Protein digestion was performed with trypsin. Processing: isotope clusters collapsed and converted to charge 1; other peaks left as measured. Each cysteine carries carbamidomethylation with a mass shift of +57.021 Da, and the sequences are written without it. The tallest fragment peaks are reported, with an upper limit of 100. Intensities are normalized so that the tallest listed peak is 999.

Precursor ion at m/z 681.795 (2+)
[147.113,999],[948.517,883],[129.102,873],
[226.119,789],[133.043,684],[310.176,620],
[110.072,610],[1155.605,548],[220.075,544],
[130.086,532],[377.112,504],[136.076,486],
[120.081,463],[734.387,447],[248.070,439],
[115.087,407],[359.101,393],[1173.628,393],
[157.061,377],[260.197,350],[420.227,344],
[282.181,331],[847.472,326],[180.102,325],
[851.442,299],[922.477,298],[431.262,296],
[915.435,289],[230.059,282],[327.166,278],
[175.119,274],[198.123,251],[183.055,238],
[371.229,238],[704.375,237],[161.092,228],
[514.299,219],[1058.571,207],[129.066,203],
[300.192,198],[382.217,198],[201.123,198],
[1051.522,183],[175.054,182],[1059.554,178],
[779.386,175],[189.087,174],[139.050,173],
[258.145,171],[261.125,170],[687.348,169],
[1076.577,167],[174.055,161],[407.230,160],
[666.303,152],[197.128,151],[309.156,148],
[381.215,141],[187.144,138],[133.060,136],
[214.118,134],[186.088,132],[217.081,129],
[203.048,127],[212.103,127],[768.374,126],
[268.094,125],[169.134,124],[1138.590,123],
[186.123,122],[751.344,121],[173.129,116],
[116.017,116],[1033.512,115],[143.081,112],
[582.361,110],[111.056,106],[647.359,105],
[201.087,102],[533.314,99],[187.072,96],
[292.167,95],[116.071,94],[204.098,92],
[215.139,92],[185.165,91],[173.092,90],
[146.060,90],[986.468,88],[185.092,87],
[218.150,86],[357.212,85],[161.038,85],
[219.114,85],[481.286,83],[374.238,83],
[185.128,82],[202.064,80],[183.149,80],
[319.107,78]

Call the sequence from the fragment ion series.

With m/z 681.795 and charge 2+, the precursor has a neutral mass of 1361.575 Da.

y series (read from the C-terminus; start 19.018, water plus a proton):
y1 147.113: +128.095 = K
y2 260.197: +113.084 = L/I
y3 374.238: +114.041 = N
y4 431.262: +57.024 = G
y 768.374: +337.112 = residues not identified by this step
y 915.435: +147.061 = F
y 986.468: +71.033 = A
Intact peptide (MH+) less the final y ion: 376.11 = residues not identified by this step

Start at 1.007 (a proton) and follow the b series from the N-terminus:
b2 248.070: +247.063 = a gap consistent with C(+57.02) + S
b3 377.112: +129.042 = E

These steps get as far as (247.063 Da)EAF(337.112 Da)GNLK, leaving the gaps open. Read L as L or I.

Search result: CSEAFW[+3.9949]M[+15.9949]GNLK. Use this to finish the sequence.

- C[+57.0215]S: calculated 247.063, observed 247.063
- W[+3.9949]M[+15.9949]: calculated 337.110, observed 337.112
The whole peptide comes to 1361.574 Da, against 1361.575 measured.

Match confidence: probable
Fragment matches: {"147.113": "y1", "260.197": "y2", "374.238": "y3", "431.262": "y4", "768.374": "y6", "915.435": "y7", "986.468": "y8", "248.070": "b2", "377.112": "b3", "129.102": "y1-H2O", "130.086": "y1-NH3", "357.212": "y3-NH3", "514.299": "y5-CH4SO", "704.375": "y6-CH4SO", "751.344": "y6-NH3", "851.442": "y7-CH4SO", "922.477": "y8-CH4SO", "1051.522": "y9-CH4SO", "230.059": "b2-H2O", "359.101": "b3-H2O", "133.043": "a1", "220.075": "a2", "319.107": "internal M[+15.9949]GN", "120.081": "imm(F)"}